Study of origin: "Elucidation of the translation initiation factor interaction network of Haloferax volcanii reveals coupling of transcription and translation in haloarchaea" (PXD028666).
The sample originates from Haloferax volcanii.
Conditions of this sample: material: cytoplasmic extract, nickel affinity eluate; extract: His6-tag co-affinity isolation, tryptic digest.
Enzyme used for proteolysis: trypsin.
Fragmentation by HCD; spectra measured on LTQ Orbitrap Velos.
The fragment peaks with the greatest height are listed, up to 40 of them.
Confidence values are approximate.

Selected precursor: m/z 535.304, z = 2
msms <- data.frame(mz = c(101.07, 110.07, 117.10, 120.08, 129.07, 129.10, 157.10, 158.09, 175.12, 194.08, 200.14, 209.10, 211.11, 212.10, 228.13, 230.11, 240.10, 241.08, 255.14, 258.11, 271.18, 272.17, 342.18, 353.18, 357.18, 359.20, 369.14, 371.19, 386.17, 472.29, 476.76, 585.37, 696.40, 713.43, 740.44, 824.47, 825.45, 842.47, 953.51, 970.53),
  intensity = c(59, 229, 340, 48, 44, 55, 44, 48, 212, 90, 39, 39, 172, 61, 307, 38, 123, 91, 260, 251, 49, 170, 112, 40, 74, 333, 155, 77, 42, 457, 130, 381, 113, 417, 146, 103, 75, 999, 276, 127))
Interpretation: VQEQILSPR, 99%
Formula: C46H80N14O15
Theoretical neutral mass: 1068.5928 Da
Share of listed intensity explained: 80%
Cleavages seen: 8 of 8
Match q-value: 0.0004
Protein: DNA-directed RNA polymerase subunit Rpo1N (rpo1N, A0A558GC89)
Residues: 551-559
Organism: Haloferax volcanii
Measured neutral mass: 1068.593 Da
Assignments: 175.12 = y1, 272.17 = y2, 359.20 = y3, 472.29 = y4, 585.37 = y5, 713.43 = y6, 842.47 = y7, 970.53 = y8, 228.13 = b2, 357.18 = b3, 158.09 = y1-NH3, 255.14 = y2-NH3, 342.18 = y3-NH3, 696.40 = y6-NH3, 824.47 = y7-H2O, 825.45 = y7-NH3, 953.51 = y8-NH3, 476.76 = y8-H2O++, 211.11 = b2-NH3, 200.14 = a2, 230.11 = int QE-CO, 240.10 = int QE-H2O, 258.11 = int QE, 353.18 = int EQI-H2O, 371.19 = int EQI, 386.17 = int QEQ, 101.07 = imm(Q)